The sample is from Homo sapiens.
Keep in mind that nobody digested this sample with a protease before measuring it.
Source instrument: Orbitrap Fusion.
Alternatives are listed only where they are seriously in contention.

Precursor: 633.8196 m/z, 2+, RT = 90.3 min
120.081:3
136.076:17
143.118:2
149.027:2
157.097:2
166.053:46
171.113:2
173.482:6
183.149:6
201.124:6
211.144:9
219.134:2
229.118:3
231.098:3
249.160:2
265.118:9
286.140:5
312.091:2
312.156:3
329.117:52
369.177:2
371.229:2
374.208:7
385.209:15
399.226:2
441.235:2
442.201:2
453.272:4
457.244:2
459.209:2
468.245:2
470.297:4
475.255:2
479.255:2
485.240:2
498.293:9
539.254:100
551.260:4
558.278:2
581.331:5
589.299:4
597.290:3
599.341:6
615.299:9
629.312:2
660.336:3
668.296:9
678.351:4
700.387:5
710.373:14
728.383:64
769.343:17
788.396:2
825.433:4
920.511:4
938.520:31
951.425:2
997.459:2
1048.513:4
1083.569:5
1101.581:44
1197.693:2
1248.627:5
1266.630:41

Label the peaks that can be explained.
y1 at 166.053; y2 at 329.117; y3 at 442.201; y4 at 539.254; y5 at 668.296; y6 at 769.343; y8 at 997.459; b2 at 157.097; b4 at 385.209; b5 at 498.293; b6 at 599.341; b7 at 728.383; b8 at 825.433; b9 at 938.520; b10 at 1101.581; y2-CH4SO at 265.118; y4-CH4SO at 475.255; b6-H2O at 581.331; b7-H2O at 710.373; b9-H2O at 920.511; b10-H2O at 1083.569; a5 at 470.297; a7 at 700.387; precursor at 1266.630; int GI-CO at 143.118; int GI at 171.113; int PL-CO at 183.149; int ID-CO at 201.124; int PL at 211.144; int ID at 229.118; int TE at 231.098; int GID at 286.140; int PLY at 374.208; int GIDI at 399.226; int ITEP at 441.235; int DITE at 459.209; immonium Y at 136.076

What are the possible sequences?
VGIDITEPLYM[Oxidation]
Match probability: 0.99
Probably co-isolated: FQAEIAQLM[Oxidation]SL/2 at m/z 633.82, with y2 at 219.134; y4 at 479.255; b5 at 589.299; b6 at 660.336; y6 at 678.351; b7 at 788.396; b9 at 1048.513